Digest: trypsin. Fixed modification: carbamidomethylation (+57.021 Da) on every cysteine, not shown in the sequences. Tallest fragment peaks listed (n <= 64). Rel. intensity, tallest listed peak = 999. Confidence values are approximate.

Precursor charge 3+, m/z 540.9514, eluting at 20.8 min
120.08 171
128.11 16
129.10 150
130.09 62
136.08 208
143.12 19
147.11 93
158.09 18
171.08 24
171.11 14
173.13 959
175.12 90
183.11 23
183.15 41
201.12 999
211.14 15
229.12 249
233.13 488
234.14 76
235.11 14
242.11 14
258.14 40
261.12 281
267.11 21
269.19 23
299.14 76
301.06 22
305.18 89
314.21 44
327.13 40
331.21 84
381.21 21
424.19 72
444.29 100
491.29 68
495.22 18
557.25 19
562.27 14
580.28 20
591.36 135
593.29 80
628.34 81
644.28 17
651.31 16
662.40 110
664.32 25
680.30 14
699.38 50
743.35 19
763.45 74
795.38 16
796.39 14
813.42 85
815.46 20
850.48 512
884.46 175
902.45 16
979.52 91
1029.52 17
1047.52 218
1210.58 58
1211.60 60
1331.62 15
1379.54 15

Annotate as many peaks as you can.
- y1, 147.11
- y2, 234.14
- y3, 305.18
- y6, 628.34
- y7, 699.38
- y8, 813.42
- y9, 884.46
- y10, 1047.52
- y11, 1210.58
- b2, 201.12
- b3, 314.21
- y1-H2O, 129.10
- y1-NH3, 130.09
- y8-NH3, 796.39
- y10-H2O, 1029.52
- b2-H2O, 183.11
- a2, 173.13
- int VA-CO, 143.12
- int VA, 171.11
- int LP-CO, 183.15
- int LP, 211.14
- int PY-CO, 233.13
- int YA, 235.11
- int SVA, 258.14
- int PY, 261.12
- int YY-CO, 299.14
- int YY, 327.13
- int PYY, 424.19
- int PYYANA, 680.30
- immonium Y, 136.08

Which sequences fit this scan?
SLLPYYANAHSVASK [near certain, 99%]
Probably mixed in: VESTAFLGVR (2+), giving y1 175.12, b2 229.12, y3 331.21, y4 444.29, y5 591.36, y6 662.40, y7 763.45, y8 850.48, y9 979.52